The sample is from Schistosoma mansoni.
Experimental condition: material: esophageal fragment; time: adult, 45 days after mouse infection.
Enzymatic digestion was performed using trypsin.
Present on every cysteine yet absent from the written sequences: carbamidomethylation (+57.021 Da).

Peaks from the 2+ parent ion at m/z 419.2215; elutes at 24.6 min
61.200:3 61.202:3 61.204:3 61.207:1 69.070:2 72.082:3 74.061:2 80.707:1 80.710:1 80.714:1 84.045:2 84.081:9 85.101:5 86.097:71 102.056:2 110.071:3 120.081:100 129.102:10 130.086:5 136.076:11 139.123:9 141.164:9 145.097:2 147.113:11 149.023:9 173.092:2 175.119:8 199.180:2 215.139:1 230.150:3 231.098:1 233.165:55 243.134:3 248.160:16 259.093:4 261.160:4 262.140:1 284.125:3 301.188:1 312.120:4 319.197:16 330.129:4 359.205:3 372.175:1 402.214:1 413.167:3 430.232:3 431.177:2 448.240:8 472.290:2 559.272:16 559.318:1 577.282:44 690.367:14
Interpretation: FIEEATK
Estimated probability: 0.99
Mods: none
Molecular formula: C38H60N8O13
Calculated monoisotopic mass: 836.4280 Da
Bond coverage: 6 of 6
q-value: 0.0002
Neutral mass: 836.428 Da
Interpreted peaks:
mz,ion
147.11,y1+
248.16,y2+
319.20,y3+
448.24,y4+
577.28,y5+
690.37,y6+
261.16,b2+
129.10,y1-H2O+
130.09,y1-NH3+
230.15,y2-H2O+
301.19,y3-H2O+
430.23,y4-H2O+
559.27,y5-H2O+
233.17,a2+
145.10,int AT-CO
173.09,int AT
215.14,int IE-CO
231.10,int EE-CO
243.13,int IE
259.09,int EE
312.12,int EEA-H2O
330.13,int EEA
372.18,int IEE
431.18,int EEAT
74.06,immonium T
84.05,immonium E-H2O
84.08,immonium K-NH3
86.10,immonium L/I
102.06,immonium E
120.08,immonium F